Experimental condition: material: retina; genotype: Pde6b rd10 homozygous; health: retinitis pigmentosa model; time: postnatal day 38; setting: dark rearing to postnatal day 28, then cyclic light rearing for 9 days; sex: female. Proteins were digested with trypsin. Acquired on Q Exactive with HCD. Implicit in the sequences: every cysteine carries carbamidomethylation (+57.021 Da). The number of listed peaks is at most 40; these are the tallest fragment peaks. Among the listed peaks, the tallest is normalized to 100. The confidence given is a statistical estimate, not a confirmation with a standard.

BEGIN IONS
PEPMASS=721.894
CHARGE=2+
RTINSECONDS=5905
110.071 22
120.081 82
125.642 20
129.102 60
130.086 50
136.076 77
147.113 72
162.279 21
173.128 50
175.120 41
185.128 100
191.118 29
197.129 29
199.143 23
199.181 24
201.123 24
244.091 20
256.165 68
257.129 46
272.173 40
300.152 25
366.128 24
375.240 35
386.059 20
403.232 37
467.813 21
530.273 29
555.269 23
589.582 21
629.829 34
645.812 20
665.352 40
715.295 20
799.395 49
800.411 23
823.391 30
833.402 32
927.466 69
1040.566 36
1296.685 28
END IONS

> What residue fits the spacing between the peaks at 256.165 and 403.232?
gap=147.067; residue=phenylalanine (F); residue mass=147.068

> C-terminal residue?
K = lysine.

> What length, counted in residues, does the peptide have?
Peptide length = 12 residues.

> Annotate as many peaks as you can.
147.113 y1 +K | 799.395 y6 | 927.466 y7 +Q | 1040.566 y8 +L | 629.829 y10²⁺ +AF | 665.352 y11²⁺ +A | 185.128 b2 +IA | 256.165 b3 +A | 403.232 b4 +F | 1296.685 b11 | 129.102 y1-H2O | 130.086 y1-NH3 | 375.240 a4 | 120.081 immonium F

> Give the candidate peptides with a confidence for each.
IAAFLQSDRFFK - secure, 99%